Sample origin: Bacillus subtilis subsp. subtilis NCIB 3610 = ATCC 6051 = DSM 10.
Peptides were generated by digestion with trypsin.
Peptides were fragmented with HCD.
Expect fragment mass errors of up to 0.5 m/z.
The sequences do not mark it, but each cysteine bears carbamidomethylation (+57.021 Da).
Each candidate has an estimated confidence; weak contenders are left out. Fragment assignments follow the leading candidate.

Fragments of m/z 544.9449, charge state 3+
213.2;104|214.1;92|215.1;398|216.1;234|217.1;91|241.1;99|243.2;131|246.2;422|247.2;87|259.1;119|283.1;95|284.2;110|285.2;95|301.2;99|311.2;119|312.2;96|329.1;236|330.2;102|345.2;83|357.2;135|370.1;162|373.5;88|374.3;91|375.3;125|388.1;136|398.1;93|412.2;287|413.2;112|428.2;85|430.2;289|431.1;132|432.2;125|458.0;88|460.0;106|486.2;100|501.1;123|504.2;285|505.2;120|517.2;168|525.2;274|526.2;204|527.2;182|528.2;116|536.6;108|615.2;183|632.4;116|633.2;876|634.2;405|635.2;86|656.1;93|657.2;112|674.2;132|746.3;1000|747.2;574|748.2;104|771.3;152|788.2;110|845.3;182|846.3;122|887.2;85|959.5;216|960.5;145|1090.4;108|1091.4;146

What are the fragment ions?
m/z 246.2: y2
m/z 375.3: y3
m/z 504.2: y4
m/z 633.2: y5
m/z 746.3: y6
m/z 845.3: y7
m/z 959.5: y8
m/z 1090.4: y9
m/z 215.1: b2
m/z 329.1: b3
m/z 430.2: b4
m/z 674.2: b6
m/z 357.2: y3-H2O
m/z 486.2: y4-H2O
m/z 657.2: b6-NH3
m/z 301.2: a3
m/z 505.2: y4+i
m/z 634.2: y5+i
m/z 747.2: y6+i
m/z 846.3: y7+i
m/z 960.5: y8+i

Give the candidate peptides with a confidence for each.
  DVNTLMNVLEEEVK - very strong

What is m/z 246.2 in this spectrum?
It is y2 at m/z 246.2: the last 2 residues (VK), charge 1+.

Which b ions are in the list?
b2, b3, b4 and b6.